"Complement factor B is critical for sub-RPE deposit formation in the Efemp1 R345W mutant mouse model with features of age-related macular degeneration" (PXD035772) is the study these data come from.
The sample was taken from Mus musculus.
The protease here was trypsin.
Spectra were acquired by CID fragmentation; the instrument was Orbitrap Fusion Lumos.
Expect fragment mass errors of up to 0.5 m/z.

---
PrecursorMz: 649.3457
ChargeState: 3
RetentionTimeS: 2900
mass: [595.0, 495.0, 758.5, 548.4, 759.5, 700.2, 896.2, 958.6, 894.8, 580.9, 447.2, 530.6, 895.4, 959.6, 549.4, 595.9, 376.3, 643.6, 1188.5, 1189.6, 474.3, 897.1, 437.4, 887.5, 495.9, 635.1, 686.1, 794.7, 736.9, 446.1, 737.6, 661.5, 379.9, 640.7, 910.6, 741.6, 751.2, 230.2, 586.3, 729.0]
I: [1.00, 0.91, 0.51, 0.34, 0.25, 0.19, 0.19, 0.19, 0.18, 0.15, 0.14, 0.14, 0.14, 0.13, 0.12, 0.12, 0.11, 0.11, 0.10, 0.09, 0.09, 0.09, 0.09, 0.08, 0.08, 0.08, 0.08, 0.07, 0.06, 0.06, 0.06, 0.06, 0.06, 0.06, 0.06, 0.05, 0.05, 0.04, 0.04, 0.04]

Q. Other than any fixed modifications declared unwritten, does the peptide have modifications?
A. Yes, a TMT 6/10/11-plex tag on the N-terminus and a TMT 6/10/11-plex tag on K13.

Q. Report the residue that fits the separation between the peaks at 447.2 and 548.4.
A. Difference 101.2, in line with threonine (T) (residue mass 101.0).

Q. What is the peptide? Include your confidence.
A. [TMT6plex]-EDRNEDAEPITAK[TMT6plex] 99%

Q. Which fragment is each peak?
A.
376.3: y_1 +K[TMT6plex]
447.2: y_2 +A
548.4: y_3 +T
661.5: y_4 +I
758.5: y_5 +P
379.9: y_5^2
887.5: y_6 +E
958.6: y_7 +A
736.9: y_11^2
794.7: y_12^2 +D
474.3: b_2 +[TMT6plex]-ED
437.4: b_5^2 +RNE
495.0: b_6^2 +D
530.6: b_7^2 +A
1188.5: b_8 +E
595.0: b_8^2
700.2: b_10^2 +PI
549.4: y_3 13C
759.5: y_5 13C
959.6: y_7 13C
1189.6: b_8 13C

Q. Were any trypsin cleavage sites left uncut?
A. Yes, 1: after R3.

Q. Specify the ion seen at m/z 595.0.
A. At m/z 595.0: b_8^2, corresponding to the first 8 residues (EDRNEDAE), charge 2+.

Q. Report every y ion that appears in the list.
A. y1, y2, y3, y4, y5, y6, y7, y11 and y12.